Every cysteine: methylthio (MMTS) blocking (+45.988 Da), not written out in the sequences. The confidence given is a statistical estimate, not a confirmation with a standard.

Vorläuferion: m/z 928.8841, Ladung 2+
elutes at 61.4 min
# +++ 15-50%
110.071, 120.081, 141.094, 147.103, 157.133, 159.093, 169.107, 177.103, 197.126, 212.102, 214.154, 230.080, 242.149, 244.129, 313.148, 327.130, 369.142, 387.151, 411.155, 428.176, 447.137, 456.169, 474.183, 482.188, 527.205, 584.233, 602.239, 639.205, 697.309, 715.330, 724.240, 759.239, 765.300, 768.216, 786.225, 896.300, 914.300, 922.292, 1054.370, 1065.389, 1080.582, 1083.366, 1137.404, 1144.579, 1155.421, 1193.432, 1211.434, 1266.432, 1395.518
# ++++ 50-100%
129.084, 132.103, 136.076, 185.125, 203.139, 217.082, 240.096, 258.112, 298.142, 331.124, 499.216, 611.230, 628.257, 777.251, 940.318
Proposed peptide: TDNPAECYGGTEEQLAL
Conf.: 0.99
Calculated monoisotopic mass: 1855.7604 Da
Intensity explained: 44%
Bond coverage: 11 of 16
Source protein: Serum albumin 2 (EOD39_11471, A0A662YVA5)
Location: 427-443
Termini: one end was not made by the enzyme
Interpreted peaks: 628.257 b6 | 298.142 int. PAE | 203.139 y2 | 940.318 b8 | 331.124 b3 | 136.076 Imm-Y | 611.230 b6-NH3 | 777.251 b7 | 499.216 b5 | 132.103 y1 | 217.082 b2 | 1137.404 b11-H2O | 369.142 int. EEQ-H2O | 428.176 b4 | 482.188 b5-NH3 | 1266.432 b12-H2O | 447.137 int. PAEC | 411.155 b4-NH3 | 1155.421 b11 | 759.239 b7-H2O | 387.151 int. EEQ | 1054.370 b10 | 327.130 int. DNP

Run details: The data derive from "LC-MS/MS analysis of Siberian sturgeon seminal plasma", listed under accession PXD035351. Organism(s): Acipenser baerii. Recorded for this sample: material: seminal plasma; treatment: LH-RH injection. The proteins were cleaved with trypsin. Measurements were performed with Orbitrap Exploris 480 as the instrument.